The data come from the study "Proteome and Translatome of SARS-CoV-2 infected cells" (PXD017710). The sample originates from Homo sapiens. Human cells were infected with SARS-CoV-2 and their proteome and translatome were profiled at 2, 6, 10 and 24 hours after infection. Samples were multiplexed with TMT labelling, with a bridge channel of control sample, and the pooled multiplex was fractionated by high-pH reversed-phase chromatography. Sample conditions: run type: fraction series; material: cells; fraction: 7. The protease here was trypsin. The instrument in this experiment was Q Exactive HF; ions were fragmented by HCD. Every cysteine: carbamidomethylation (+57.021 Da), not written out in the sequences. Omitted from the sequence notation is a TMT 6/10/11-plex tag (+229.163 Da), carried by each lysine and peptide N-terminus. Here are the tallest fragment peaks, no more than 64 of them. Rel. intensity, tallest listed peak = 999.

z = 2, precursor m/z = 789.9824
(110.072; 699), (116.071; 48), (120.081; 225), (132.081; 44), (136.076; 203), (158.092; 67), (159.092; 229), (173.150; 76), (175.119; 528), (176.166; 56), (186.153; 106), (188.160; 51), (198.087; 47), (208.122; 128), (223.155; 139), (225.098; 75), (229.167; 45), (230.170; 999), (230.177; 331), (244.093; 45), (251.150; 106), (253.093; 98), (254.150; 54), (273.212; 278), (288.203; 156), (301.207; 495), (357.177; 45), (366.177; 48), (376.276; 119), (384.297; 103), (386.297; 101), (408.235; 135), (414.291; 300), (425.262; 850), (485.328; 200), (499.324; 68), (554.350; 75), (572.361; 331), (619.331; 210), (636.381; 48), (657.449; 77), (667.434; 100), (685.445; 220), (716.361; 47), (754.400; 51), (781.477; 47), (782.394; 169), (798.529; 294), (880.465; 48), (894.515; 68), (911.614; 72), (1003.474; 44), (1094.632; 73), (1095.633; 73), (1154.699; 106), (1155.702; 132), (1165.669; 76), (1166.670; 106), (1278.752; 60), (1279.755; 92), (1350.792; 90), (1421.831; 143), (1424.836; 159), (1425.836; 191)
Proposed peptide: ALASILLQDHIR (confidence 99%)
Intensity explained: 70%
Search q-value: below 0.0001
From protein: Atlastin-3 (ATL3, Q6DD88)
Location: 45-56
Annotated peaks:
ion	m/z
y1	175.119
y2	288.203
y3	425.262
y7	894.515
y9	1094.632
y10	1165.669
y11	1278.752
b1	301.207
b2	414.291
b3	485.328
b4	572.361
b5	685.445
b6	798.529
b7	911.614
b9	1154.699
y1-NH3	158.092
y3-NH3	408.235
b4-H2O	554.350
b5-H2O	667.434
a1	273.212
a2	386.297
a5	657.449
int(HI-CO)	223.155
int(DH-CO)	225.098
int(QD)	244.093
int(HI)	251.150
int(DH)	253.093
int(LQD)	357.177
int(DHI)	366.177
imm(H)	110.072
tag ion	230.170
y9 isotope	1095.633
b9 isotope	1155.702
y10 isotope	1166.670
y11 isotope	1279.755